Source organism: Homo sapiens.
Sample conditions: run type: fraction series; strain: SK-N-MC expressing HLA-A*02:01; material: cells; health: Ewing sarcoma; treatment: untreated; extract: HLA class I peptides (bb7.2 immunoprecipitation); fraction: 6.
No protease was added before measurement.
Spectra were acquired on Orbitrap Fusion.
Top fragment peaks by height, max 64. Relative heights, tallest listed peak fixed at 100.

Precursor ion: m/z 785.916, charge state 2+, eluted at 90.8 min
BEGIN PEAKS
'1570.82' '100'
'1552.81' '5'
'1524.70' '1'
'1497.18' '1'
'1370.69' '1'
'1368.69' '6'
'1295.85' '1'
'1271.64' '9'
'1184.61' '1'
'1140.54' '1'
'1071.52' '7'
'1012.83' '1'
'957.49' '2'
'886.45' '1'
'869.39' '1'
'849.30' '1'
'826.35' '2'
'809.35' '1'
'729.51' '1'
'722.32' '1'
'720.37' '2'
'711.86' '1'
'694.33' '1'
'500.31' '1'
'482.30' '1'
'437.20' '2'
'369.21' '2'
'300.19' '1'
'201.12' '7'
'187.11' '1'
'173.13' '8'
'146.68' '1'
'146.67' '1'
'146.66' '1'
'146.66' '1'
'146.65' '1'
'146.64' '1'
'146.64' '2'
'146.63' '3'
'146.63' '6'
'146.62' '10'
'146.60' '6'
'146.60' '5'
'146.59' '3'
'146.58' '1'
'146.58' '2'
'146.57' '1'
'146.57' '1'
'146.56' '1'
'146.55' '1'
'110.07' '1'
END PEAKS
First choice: SLVSINADNGHLFAL
ID confidence: 99%
PTMs: none | Molecular formula: C70H111N19O22 | Calculated monoisotopic mass: 1569.8151 Da | Cleavages seen: 8 of 14 | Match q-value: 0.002 | Neutral mass: 1569.817 Da
Peaks accounted for:
BEGIN PEAKS
'1570.82' '100' <prec>
'1552.81' '5' <none>
'1524.70' '1' <none>
'1497.18' '1' <none>
'1370.69' '1' <none>
'1368.69' '6' <b13>
'1295.85' '1' <none>
'1271.64' '9' <y12>
'1184.61' '1' <y11>
'1140.54' '1' <none>
'1071.52' '7' <y10>
'1012.83' '1' <none>
'957.49' '2' <y9>
'886.45' '1' <y8>
'869.39' '1' <none>
'849.30' '1' <none>
'826.35' '2' <none>
'809.35' '1' <none>
'729.51' '1' <none>
'722.32' '1' <none>
'720.37' '2' <b14 2+>
'711.86' '1' <b14-NH3 2+>
'694.33' '1' <none>
'500.31' '1' <b5>
'482.30' '1' <b5-H2O>
'437.20' '2' <none>
'369.21' '2' <b4-H2O>
'300.19' '1' <b3>
'201.12' '7' <b2>
'187.11' '1' <none>
'173.13' '8' <a2>
'146.68' '1' <none>
'146.67' '1' <none>
'146.66' '1' <none>
'146.66' '1' <none>
'146.65' '1' <none>
'146.64' '1' <none>
'146.64' '2' <none>
'146.63' '3' <none>
'146.63' '6' <none>
'146.62' '10' <none>
'146.60' '6' <none>
'146.60' '5' <none>
'146.59' '3' <none>
'146.58' '1' <none>
'146.58' '2' <none>
'146.57' '1' <none>
'146.57' '1' <none>
'146.56' '1' <none>
'146.55' '1' <none>
'110.07' '1' <H immonium>
END PEAKS